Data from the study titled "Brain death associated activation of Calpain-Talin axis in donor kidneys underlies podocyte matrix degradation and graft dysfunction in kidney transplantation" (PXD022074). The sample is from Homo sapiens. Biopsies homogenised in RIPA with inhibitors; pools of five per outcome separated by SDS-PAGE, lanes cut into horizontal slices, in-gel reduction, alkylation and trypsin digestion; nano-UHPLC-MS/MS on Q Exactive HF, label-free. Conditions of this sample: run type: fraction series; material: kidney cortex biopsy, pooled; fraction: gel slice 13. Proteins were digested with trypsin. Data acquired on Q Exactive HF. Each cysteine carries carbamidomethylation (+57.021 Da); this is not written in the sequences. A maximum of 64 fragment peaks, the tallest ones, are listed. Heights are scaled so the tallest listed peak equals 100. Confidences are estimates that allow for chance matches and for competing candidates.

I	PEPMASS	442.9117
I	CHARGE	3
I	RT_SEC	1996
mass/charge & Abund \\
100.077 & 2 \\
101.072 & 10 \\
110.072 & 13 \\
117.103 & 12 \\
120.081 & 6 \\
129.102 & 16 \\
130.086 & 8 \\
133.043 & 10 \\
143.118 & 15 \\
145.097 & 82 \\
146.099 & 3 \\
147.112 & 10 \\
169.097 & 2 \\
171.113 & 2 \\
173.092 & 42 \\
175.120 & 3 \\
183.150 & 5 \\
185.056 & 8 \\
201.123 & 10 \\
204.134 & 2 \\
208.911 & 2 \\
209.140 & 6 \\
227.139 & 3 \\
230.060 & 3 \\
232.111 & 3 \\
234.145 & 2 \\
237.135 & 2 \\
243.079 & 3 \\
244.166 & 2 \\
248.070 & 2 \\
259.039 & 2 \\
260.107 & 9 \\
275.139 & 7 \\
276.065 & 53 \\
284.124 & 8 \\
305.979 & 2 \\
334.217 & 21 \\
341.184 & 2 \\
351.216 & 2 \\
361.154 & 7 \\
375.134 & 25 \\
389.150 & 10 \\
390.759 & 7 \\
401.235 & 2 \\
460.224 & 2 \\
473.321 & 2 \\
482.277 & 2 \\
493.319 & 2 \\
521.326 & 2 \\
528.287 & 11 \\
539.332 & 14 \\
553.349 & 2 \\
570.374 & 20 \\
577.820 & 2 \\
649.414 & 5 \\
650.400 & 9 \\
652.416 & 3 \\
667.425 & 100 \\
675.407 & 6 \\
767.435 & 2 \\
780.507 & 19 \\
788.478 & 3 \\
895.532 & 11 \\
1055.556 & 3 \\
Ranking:
1. TAVCDIPPRGLK, 0.99
Modified residues: only the fixed ones | Molecular formula: C57H99N17O17S | Error: +0.5 ppm | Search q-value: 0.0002 | Observed mass: 1325.713 Da | Order taken from the database: T1-A2, R9-L11
Peak identities: 147.112: y1, 473.321: y4, 570.374: y5, 667.425: y6, 334.217: y6 2+, 780.507: y7, 390.759: y7 2+, 895.532: y8, 1055.556: y9, 528.287: y9 2+, 577.820: y10 2+, 173.092: b2, 129.102: y1-H2O, 130.086: y1-NH3, 553.349: y5-NH3, 650.400: y6-NH3, 145.097: a2, 244.166: a3, 143.118: internal-AV-CO, 171.113: internal-AV, 232.111: internal-VC-CO, 248.070: internal-CD-CO, 260.107: internal-VC, 276.065: internal-CD, 351.216: internal-PPR, 375.134: internal-VCD, 389.150: internal-CDI, 133.043: C(cam) immonium, 146.099: a2 M+1